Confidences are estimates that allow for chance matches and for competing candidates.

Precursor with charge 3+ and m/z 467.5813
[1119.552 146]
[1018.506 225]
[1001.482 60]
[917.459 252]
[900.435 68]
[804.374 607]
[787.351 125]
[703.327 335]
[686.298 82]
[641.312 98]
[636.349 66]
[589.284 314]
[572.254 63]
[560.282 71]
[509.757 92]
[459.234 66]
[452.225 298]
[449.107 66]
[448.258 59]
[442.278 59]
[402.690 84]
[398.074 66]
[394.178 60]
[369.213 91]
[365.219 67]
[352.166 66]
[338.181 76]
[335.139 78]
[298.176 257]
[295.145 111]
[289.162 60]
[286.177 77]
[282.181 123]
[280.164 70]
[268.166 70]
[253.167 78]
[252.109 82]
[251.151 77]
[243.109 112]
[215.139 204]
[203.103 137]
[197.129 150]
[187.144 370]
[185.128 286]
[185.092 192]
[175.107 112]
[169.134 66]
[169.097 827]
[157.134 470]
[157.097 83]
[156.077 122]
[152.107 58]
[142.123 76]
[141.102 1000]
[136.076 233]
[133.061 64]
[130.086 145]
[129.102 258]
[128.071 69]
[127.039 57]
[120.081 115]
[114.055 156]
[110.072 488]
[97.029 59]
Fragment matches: 110.072 (H immonium); 136.076 (Y immonium); 141.102 (a2); 157.134 (internal AL-CO); 169.097 (b2); 175.107 (internal TT-CO); 185.092 (internal TT-H2O); 185.128 (internal AL); 187.144 (internal LT-CO); 197.129 (internal LT-H2O); 203.103 (internal TT); 215.139 (internal LT); 252.109 (internal NH); 268.166 (internal ALT-H2O); 282.181 (b3); 286.177 (internal ALT); 295.145 (y4++); 338.181 (y2); 352.166 (y5++); 365.219 (b4-H2O); 394.178 (y6-NH3++); 402.690 (y6++); 452.225 (y3); 459.234 (y7++); 509.757 (y8++); 560.282 (y9++); 572.254 (y4-NH3); 589.284 (y4); 686.298 (y5-NH3); 703.327 (y5); 787.351 (y6-NH3); 804.374 (y6); 900.435 (y7-NH3); 917.459 (y7); 1001.482 (y8-NH3); 1018.506 (y8); 1119.552 (y9)
Possible sequences:
* PALTTLTNHNRY [near certain, 99%]
Modified residues: none
Chemical formula: C61H97N19O19
Theoretical neutral mass: 1399.7208 Da
Precursor mass error: +0.9 ppm
Share of listed intensity explained: 76%
Backbone bonds with an ion: 9 of 11
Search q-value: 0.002
Protein match: Fibrillin-1 (FBN1, P35555)
Position in protein: 2782-2793
Measured neutral mass: 1399.722 Da
Stretches of unproven order: P1-A2, R11-Y12

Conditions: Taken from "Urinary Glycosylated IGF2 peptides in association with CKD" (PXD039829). The sample was prepared from Homo sapiens. Experimental condition: material: urine; method: CE-MS/MS, Orbitrap Velos, positive mode, HCD. Digestion enzyme: none used.